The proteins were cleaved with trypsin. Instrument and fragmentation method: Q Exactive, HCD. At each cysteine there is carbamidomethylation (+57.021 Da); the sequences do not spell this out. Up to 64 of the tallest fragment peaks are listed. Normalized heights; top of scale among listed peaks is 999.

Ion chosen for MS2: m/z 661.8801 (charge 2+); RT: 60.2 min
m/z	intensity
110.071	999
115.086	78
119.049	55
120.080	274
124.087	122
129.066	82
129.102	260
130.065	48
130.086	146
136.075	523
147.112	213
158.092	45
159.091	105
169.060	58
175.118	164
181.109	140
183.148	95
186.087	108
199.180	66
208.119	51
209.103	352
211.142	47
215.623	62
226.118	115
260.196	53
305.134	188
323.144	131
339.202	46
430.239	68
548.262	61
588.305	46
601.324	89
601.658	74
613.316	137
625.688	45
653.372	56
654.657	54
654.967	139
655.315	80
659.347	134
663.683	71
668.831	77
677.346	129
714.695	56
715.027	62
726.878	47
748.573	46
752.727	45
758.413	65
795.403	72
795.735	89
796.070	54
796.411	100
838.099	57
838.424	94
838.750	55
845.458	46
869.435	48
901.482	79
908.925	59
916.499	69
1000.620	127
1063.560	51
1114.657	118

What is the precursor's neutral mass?
Neutral mass: 1321.746 Da; formula: (m/z − 1.00728) × 2.

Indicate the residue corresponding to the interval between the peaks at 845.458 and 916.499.
The gap amounts to 71.041; the matching residue is alanine (A) at residue mass 71.037.

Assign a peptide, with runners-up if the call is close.
HANPQLLAAFIK
Match confidence: confident
Runners-up: none found

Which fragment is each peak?
110.07	Imm-H
209.10	b2
120.08	Imm-F
129.10	y1-H2O
147.11	y1
305.13	b3-H2O
130.09	y1-NH3
181.11	a2
323.14	b3
1000.62	y9
1114.66	y10
226.12	internal PQ
186.09	internal AN
916.50	b9
548.26	b5
653.37	precursor-NH3 2+
260.20	y2
1063.56	b10
845.46	b8
339.20	internal PQL
158.09	internal AN-CO

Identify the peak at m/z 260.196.
Identity of m/z 260.196: y2 - the last 2 residues (IK), charge 1+.

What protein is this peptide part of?
Histone acetyltransferase p300 (EP300, Q09472), residues 2075 to 2086.

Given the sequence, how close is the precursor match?
Expected m/z 661.8826; deviation -3.8 ppm.